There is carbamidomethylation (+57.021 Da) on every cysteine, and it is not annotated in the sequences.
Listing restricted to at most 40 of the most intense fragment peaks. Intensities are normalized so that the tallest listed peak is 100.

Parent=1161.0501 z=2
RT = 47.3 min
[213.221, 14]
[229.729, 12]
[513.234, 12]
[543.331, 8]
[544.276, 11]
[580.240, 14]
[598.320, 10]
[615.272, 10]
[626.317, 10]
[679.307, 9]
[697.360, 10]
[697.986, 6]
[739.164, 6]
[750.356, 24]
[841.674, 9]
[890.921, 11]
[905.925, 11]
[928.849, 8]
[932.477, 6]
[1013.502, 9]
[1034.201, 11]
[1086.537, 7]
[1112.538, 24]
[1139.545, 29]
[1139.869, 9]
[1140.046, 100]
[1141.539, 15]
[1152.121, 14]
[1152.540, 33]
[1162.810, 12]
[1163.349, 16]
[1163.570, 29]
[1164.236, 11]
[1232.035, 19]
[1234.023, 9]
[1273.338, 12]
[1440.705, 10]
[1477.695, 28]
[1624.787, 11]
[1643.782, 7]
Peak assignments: y5 = 580.24; y6 = 679.31; y7 = 750.36; y14 = 1477.70; b5 = 513.23; b6 = 626.32; b7 = 697.36; b16-H2O = 1624.79; a6 = 598.32; parent-NH3²⁺ = 1152.54
Leading candidate: (+43.01)-GPVTDLAFSHDGAFLAVCDASK (35%)

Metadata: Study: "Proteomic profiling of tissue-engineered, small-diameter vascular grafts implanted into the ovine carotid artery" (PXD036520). Species: Ovis aries. Protease for the digest: trypsin. Instrument: timsTOF Pro.